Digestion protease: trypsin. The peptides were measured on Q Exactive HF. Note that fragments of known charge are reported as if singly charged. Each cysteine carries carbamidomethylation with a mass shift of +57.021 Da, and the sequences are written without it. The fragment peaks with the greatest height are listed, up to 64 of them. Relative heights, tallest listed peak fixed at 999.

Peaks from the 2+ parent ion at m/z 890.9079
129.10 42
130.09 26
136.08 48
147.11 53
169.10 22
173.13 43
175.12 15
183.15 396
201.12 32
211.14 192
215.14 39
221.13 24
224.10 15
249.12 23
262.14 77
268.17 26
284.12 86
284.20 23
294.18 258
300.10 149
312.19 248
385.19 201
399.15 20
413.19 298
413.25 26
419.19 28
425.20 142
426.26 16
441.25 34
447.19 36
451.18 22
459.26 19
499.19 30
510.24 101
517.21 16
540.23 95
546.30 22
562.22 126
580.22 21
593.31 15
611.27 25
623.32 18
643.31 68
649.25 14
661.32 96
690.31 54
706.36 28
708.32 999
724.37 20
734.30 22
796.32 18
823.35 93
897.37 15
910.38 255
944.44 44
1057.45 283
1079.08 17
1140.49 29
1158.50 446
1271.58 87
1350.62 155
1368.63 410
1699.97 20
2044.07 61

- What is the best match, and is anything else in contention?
  [Gln->pyro-Glu]-QGMLPLTFSDPADYDK [99%]

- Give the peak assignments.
  y1-H2O at 129.10, y1-NH3 at 130.09, Y immonium at 136.08, y1 at 147.11, internal-PA at 169.10, internal-LP-CO at 183.15, internal-LP at 211.14, internal-LT at 215.14, internal-TF-CO at 221.13, internal-TF at 249.12, y2 at 262.14, internal-DPA at 284.12, internal-PLT-H2O at 294.18, b3 at 300.10, internal-PLT at 312.19, a4 at 385.19, internal-DPAD at 399.15, b4 at 413.19, y3 at 425.20, internal-FSDP at 447.19, internal-TFSD at 451.18, internal-PLTF at 459.26, b5 at 510.24, y4 at 540.23, internal-PLTFS at 546.30, internal-PADYD at 562.22, y5 at 611.27, b6 at 623.32, internal-PLTFSD at 661.32, y6-H2O at 690.31, b7-H2O at 706.36, y6 at 708.32, b7 at 724.37, y7 at 823.35, y8 at 910.38, y9 at 1057.45, y10-H2O at 1140.49, y10 at 1158.50, y11 at 1271.58, y12-H2O at 1350.62, y12 at 1368.63

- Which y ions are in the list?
  y1, y2, y3, y4, y5, y6, y7, y8, y9, y10, y11 and y12.

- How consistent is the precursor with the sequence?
  By calculation the m/z is 890.9086, which means an error of -0.7 ppm.